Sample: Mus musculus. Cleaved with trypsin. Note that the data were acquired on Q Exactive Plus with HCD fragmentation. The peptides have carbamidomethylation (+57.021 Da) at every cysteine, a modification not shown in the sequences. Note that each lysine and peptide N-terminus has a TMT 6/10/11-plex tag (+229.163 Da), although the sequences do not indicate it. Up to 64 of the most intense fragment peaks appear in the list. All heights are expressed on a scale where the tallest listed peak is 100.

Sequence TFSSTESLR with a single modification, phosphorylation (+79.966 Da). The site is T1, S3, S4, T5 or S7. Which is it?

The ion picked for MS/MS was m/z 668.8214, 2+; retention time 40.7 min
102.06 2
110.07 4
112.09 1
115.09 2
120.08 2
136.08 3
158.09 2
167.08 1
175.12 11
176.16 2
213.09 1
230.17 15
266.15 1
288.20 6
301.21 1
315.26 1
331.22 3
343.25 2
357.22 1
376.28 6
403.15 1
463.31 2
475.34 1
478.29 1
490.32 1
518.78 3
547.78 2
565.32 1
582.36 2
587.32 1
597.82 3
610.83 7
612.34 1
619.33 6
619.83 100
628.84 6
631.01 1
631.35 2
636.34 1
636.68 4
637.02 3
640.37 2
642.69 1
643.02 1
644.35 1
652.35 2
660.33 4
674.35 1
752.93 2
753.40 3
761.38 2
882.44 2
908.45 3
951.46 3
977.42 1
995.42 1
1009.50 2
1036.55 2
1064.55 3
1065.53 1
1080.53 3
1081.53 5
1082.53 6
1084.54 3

The site that agrees with b5 at 753.40 and b6 at 882.44 is S7 and not T5. Placement on S7 fits b4 at 652.35, b5 at 753.40 and b6 at 882.44; placement on S4 does not. The assignment to S7 agrees with b4 at 652.35, b5 at 753.40 and b6 at 882.44, while the assignment to S3 does not. Position of the modification: S7. Written out: TFSSTES(+79.97)LR.

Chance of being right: 99%
Marked peaks: 175.12 = y1 | 288.20 = y2 | 331.22 = b1 | 478.29 = b2 | 565.32 = b3 | 652.35 = b4 | 753.40 = b5 | 882.44 = b6 | 158.09 = y1-NH3 | 357.22 = y3-H3PO4 | 587.32 = y5-H3PO4 | 674.35 = y6-H3PO4 | 761.38 = y7-H3PO4 | 908.45 = y8-H3PO4 | 951.46 = b7-H3PO4 | 1064.55 = b8-H3PO4 | 619.83 = precursor-H3PO4++ | 102.06 = immonium E | 112.09 = immonium R-NH3 | 120.08 = immonium F | 230.17 = cleaved tag